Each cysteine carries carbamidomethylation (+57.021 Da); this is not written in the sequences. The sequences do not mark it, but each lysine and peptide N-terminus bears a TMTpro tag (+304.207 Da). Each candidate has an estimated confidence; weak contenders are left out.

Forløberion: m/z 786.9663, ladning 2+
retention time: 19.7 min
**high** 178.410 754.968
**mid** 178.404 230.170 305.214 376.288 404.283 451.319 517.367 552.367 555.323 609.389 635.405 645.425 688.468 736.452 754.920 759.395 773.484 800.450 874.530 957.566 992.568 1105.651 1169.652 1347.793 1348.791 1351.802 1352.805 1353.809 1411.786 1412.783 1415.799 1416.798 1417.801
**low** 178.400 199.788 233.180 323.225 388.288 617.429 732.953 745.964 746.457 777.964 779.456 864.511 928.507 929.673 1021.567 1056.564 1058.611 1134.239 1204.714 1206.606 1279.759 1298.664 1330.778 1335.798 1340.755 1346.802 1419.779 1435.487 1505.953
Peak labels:
ion	m/z
tag ion	305.214
a_1	376.288
b_1	404.283
y_1	451.319
b_2	517.367
y_2	552.367
a_3	617.429
y_3-64	635.405
b_3	645.425
y_4-64	736.452
parent-64^2+	754.968
b_4	773.484
parent-18^2+	777.964
y_4	800.450
y_5-64	864.511
b_5	874.530
y_5	928.507
b_6-64	957.566
y_6-64	992.568
b_6	1021.567
y_6	1056.564
b_7-64	1058.611
y_7-64	1105.651
y_7	1169.652
Best match: VLQQTM[Oxidation]TK
P(correct): 0.99
Chemical formula: C56[13C]14H123N13[15N]4O20S
Explained intensity: 43%
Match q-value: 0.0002
From protein: Mitochondrial genome maintenance exonuclease 1 (MGME1, Q9BQP7)
Order not fixed by the main ion series: none

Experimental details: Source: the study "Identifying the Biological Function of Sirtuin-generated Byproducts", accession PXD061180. The sample under study is from Homo sapiens. Recorded for this sample: strain: HCT116; material: cell lysate; extract: soluble fraction after 48-58 °C heat gradient; multiplexed treatments: water control, O-acetyl-ADP-ribose, ADP-ribose, nicotinamide, NAD, AMP (1 mM each). The proteins were cleaved with trypsin. Mass spectrometer Orbitrap Fusion Lumos, fragmentation HCD.